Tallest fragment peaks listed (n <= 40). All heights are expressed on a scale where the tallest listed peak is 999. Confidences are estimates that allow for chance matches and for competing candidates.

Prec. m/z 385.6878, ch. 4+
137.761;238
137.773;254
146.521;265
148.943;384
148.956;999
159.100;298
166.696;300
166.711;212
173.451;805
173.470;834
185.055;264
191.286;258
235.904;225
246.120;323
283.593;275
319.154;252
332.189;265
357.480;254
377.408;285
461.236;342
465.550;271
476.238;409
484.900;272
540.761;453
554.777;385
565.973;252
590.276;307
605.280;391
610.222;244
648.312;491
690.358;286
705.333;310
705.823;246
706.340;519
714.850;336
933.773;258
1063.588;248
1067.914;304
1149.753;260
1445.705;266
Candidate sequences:
* ADKEEM[Oxidation]TRLSTDK, 0.99
Error: -1.6 ppm; Backbone bonds with an ion: 6 of 12; Protein match: V-type proton ATPase subunit C 1 (Atp6v1c1, Q9Z1G3); Organism: Mus musculus; Neutral mass: 1538.722 Da; Order not shown by the fragments: D2-K3, M6-T11
Explained peaks:
246.120  z2
332.189  c3
461.236  c4
476.238  z8++
484.900  z12+++
540.761  z9++
590.276  c5
605.280  z10++
648.312  c11++
705.823  c12++

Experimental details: Species of origin: Mus musculus. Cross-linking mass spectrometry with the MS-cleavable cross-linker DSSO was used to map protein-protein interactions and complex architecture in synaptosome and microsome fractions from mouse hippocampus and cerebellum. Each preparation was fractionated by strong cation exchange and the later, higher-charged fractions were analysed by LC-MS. The sample: run type: fraction series; strain: C57BL/6; material: hippocampus; extract: synaptosome fraction; treatment: DSSO cross-linking; fraction: SCX fraction 18. The proteins had been digested by trypsin. The mass spectrometer used was LTQ Orbitrap Elite, with ETD as the fragmentation method.